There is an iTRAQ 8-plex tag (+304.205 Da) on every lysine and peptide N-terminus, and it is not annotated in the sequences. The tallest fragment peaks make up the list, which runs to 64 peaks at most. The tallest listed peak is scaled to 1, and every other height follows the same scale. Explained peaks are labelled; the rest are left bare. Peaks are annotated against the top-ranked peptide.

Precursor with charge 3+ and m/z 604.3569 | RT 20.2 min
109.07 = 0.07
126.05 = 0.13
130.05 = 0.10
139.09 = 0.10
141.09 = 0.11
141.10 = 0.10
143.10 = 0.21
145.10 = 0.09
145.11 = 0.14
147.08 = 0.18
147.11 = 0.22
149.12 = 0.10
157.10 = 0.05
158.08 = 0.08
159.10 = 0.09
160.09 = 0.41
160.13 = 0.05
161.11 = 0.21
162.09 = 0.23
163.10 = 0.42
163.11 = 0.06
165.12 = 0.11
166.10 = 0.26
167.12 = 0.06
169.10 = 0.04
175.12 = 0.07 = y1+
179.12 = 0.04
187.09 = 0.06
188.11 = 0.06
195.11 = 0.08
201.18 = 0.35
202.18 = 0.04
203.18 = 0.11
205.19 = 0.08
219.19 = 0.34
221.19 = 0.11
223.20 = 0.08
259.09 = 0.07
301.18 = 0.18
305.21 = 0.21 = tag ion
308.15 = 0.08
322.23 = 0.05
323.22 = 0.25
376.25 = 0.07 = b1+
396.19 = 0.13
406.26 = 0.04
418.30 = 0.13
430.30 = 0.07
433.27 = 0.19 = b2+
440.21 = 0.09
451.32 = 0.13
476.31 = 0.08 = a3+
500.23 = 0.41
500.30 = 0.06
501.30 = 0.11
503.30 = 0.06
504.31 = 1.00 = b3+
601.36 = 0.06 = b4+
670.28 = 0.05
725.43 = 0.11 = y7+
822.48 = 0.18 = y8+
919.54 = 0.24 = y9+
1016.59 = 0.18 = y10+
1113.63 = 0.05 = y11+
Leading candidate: AGAPPPPPPPPSAVVR (90%)
Modified residues: only the fixed ones | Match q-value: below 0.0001 | Observed mass: 1810.049 Da

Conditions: Species of origin: Acanthochromis polyacanthus. Conditions of this sample: material: whole brain; time: juvenile, 5 weeks old; extract: protein, tryptic peptides, SCX fractionated; mixed channels: control and elevated CO2 (short-term, long-term, inter-generational) for sensitive and tolerant parental phenotypes. Protein digestion was performed with trypsin. MS used: Q Exactive HF.